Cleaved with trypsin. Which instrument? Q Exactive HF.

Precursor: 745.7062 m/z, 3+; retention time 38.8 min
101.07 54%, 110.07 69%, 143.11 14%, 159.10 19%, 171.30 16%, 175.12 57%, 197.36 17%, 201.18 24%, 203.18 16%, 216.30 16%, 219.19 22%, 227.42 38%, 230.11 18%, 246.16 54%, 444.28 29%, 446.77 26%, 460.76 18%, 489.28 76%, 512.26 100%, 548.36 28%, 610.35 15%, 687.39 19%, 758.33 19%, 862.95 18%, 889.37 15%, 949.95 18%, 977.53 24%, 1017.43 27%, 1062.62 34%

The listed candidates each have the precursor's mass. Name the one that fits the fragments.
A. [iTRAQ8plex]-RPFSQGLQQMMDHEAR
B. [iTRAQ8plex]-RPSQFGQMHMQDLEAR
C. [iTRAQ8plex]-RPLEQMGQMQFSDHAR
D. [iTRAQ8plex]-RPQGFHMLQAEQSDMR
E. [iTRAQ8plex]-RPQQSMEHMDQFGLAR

Best fit: A
The b and y ion matches total 9 for A, 5 for B, 2 for C, 1 for D and 2 for E.

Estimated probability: 0.99
Peak identities:
- y4, 512.26
- b6^2, 489.28
- Imm-H, 110.07
- y1, 175.12
- y2, 246.16
- Imm-Q, 101.07
- y8, 1017.43
- b6, 977.53
- y6, 758.33
- b5^2, 460.76
- y7, 889.37